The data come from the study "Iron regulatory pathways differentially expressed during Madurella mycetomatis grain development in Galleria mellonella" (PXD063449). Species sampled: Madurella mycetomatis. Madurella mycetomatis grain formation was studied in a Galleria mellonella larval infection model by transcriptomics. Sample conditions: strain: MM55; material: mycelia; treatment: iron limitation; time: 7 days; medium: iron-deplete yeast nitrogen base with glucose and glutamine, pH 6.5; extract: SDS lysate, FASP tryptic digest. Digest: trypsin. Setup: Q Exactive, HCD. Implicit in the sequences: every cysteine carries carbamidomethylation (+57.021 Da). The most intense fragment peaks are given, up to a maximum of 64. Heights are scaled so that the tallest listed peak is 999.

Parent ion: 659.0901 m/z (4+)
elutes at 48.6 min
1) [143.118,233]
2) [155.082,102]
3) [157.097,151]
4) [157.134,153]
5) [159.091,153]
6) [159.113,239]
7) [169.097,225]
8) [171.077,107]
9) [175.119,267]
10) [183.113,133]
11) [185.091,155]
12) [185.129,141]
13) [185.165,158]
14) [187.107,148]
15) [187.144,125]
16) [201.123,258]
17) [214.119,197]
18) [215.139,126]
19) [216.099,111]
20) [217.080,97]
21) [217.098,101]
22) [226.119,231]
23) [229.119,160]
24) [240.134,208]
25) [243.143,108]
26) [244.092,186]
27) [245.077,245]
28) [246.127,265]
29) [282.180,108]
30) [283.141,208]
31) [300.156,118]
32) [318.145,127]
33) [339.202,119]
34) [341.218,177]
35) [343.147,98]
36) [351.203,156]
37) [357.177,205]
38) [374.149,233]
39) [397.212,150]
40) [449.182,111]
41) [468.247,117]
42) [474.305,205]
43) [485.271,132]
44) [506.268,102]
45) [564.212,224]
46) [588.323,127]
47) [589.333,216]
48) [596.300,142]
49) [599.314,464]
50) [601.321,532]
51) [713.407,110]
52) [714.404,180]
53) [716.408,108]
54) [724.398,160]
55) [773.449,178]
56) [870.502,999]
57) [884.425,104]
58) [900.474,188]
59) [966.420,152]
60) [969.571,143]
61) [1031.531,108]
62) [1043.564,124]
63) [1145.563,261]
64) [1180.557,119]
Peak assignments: 474.305 (y4), 589.333 (y5 +D), 773.449 (y7 +AL), 870.502 (y8 +P), 969.571 (y9 +V), 214.119 (b2 +VN), 374.149 (b3 +C)
Suggested sequence: VNCISPGYMDTALNKVPALDAQKK (0.90)
Modified residues: only the fixed ones
Formula: C114H189N31O36S2
Mass error: -1.5 ppm
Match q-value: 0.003
Taxon: Madurella mycetomatis
Measured neutral mass: 2632.331 Da
Residues whose order the peaks leave open: V1-N2, I4-K15, A18-L19, A21-K24